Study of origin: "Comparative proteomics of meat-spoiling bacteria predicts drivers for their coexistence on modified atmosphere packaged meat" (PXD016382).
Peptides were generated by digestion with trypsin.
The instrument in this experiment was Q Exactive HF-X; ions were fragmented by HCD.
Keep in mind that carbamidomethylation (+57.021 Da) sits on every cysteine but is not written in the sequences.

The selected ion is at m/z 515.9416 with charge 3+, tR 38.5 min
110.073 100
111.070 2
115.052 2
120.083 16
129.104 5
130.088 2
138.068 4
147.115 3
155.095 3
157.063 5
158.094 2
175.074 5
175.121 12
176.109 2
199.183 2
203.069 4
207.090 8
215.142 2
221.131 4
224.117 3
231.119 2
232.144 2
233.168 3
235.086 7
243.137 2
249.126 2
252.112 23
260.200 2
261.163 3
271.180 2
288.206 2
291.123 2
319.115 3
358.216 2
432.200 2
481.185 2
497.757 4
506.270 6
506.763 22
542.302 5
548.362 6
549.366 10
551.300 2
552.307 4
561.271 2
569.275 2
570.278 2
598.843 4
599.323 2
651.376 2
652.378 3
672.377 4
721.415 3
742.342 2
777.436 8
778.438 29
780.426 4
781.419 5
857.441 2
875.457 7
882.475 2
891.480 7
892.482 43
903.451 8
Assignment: SDFLLENKDSHLK
Confidence: near certain, 99%
Elemental formula: C68H108N18O23
Precursor error: +12.6 ppm
Share of listed intensity explained: 34%
Backbone bonds with an ion: 6 of 12
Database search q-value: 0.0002
Species: Carnobacterium maltaromaticum
Precursor neutral mass: 1544.803 Da
Stretches of unproven order: S1-D2, L5-K8, D9-H11
Identified fragments: 110.07 = imm(H) | 120.08 = imm(F) | 129.10 = y1-H2O | 542.30 = y9 2+ | 175.07 = a2 | 203.07 = b2 | 672.38 = y11 2+ | 598.84 = y10 2+ | 147.12 = y1 | 599.32 = y5 | 260.20 = y2 | 130.09 = y1-NH3